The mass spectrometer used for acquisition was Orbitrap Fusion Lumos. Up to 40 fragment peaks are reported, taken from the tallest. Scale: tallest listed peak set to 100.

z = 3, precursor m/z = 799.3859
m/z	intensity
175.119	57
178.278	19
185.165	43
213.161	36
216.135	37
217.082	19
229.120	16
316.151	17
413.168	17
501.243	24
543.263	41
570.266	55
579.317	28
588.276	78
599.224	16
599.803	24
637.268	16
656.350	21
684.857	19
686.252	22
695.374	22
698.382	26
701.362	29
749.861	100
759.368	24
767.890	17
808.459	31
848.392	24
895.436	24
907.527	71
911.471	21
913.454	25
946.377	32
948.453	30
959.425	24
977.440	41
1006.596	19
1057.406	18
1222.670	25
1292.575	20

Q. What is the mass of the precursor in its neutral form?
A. Computed: 2395.136 Da. Method: (m/z − 1.00728) × 3.

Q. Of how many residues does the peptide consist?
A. It has 21 residues.

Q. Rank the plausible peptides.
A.
* VLSKPPEGVVSEVEM(+15.99)LSS(+79.97)QER, 95%

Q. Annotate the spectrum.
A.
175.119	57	y1
178.278	19	unassigned
185.165	43	a2
213.161	36	b2
216.135	37	int SK
217.082	19	int SE
229.120	16	int EV
316.151	17	int VSE
413.168	17	unassigned
501.243	24	y4-H3PO4
543.263	41	unassigned
570.266	55	unassigned
579.317	28	int PPEGVV
588.276	78	y5-H3PO4
599.224	16	y4
599.803	24	unassigned
637.268	16	unassigned
656.350	21	unassigned
684.857	19	unassigned
686.252	22	y5
695.374	22	unassigned
698.382	26	unassigned
701.362	29	y6-H3PO4
749.861	100	unassigned
759.368	24	unassigned
767.890	17	unassigned
808.459	31	b8
848.392	24	y7-H3PO4
895.436	24	unassigned
907.527	71	b9
911.471	21	unassigned
913.454	25	unassigned
946.377	32	y7
948.453	30	unassigned
959.425	24	unassigned
977.440	41	y8-H3PO4
1006.596	19	b10
1057.406	18	y8-H2O
1222.670	25	b12
1292.575	20	y11-H3PO4

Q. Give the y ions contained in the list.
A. y1, y4, y5 and y7.

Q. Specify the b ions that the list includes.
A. b2, b8, b9, b10 and b12.

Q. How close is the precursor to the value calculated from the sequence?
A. Error in ppm: +0.7 (calculated m/z 799.3853).

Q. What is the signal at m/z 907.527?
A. The signal at m/z 907.527 is annotated b9: the first 9 residues (VLSKPPEGV), charge 1+.